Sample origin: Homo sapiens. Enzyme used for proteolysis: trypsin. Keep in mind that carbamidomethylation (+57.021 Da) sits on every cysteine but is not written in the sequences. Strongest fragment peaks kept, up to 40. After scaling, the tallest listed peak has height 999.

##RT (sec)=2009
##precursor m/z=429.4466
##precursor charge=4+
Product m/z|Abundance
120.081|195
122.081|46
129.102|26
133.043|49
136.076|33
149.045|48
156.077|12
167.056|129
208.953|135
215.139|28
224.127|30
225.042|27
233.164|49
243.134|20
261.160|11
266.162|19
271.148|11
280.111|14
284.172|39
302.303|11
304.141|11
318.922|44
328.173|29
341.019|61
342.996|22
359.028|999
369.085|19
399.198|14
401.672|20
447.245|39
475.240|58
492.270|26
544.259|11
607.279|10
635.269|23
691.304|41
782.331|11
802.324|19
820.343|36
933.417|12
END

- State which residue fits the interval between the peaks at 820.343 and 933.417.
  Taking the difference yields 113.074, in agreement with leucine or isoleucine (L/I), residue mass 113.084.

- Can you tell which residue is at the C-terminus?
  Lysine (K)

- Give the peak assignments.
  immonium F	120.081
b4	475.240
immonium C(cam)	133.043
y5	691.304
y2	284.172
a4	447.245
y6	820.343
immonium Y	136.076
b3	328.173
y1-H2O	129.102
b5	635.269
y6-H2O^2	401.672
y2-H2O	266.162
y6-H2O	802.324
y3	399.198
b3-NH3^2	156.077
y7	933.417
b6	782.331
b2	271.148
a5	607.279

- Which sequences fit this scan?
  {"NRGFCFLEYEDHK": 0.99}

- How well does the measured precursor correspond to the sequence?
  Calculation gives m/z 429.4465, hence an error of +0.2 ppm.

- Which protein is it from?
  Heterogeneous nuclear ribonucleoprotein Q (SYNCRIP, O60506), residues 285 to 297; it is shared, with other genes numbering 1.

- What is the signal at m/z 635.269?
  m/z: 635.269 | Ion: b5 | Description: the first 5 residues (NRGFC), charge 1+

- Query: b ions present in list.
  b2, b3, b4, b5 and b6.